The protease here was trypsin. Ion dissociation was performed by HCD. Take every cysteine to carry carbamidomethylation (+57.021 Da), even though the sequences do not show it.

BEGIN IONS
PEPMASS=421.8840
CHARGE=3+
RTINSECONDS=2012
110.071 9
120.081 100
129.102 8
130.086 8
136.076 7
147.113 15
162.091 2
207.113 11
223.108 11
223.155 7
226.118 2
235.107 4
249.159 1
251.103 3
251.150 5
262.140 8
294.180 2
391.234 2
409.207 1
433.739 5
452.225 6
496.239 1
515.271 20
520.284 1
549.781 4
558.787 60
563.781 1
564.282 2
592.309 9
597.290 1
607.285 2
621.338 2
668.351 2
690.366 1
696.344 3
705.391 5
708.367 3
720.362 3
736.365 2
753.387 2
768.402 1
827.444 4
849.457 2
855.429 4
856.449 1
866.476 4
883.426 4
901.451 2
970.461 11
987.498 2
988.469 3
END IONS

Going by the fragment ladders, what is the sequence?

The precursor's neutral mass is 1262.630 Da, given m/z 421.8840 and charge 3+.

Here is the y series, read from the C-terminus and starting from water plus a proton (19.018):
y1 147.113: +128.095 = K
y2 262.140: +115.027 = D
y3 409.207: +147.067 = F
y4 496.239: +87.032 = S
y5 597.290: +101.051 = T
y6 753.387: +156.097 = R
y7 866.476: +113.089 = L/I
MH+ minus the last y ion: 397.16 = an unassigned stretch

We read the b series from the N-terminus, starting from a proton (1.007):
b2 235.107: +234.100 = a gap that fits A + Y, or F + S, or H + P (order open)
b? 768.402: +533.295 = an unassigned stretch
b? 855.429: +87.027 = S
The whole peptide (MH+ - H2O) lies 390.20 above the last b ion, matching an unassigned stretch

Given the precursor mass, the b ion at 235.107 and the y ion at 866.476 break bonds that are 163.06 apart: Y

Reading, N- to C-terminus: {234.100}YLRTSFDK (unresolved stretches are given as masses). Each L may be isoleucine.

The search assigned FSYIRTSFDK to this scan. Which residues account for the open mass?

FS weighs 234.100, for the gap of 234.100.
Calculated mass 1262.630 Da; observed 1262.630 Da.

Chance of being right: 0.99
Annotated peaks:
m/z 147.113: y(1)
m/z 262.140: y(2)
m/z 409.207: y(3)
m/z 496.239: y(4)
m/z 597.290: y(5)
m/z 753.387: y(6)
m/z 866.476: y(7)
m/z 433.739: y(7)^2+
m/z 515.271: y(8)^2+
m/z 558.787: y(9)^2+
m/z 235.107: b(2)
m/z 768.402: b(6)
m/z 855.429: b(7)
m/z 129.102: y(1)-H2O
m/z 130.086: y(1)-NH3
m/z 736.365: y(6)-NH3
m/z 549.781: y(9)-H2O^2+
m/z 207.113: a(2)
m/z 827.444: a(7)
m/z 223.108: int. SY-CO
m/z 251.103: int. SY
m/z 520.284: int. SYIR
m/z 120.081: imm F
m/z 136.076: imm Y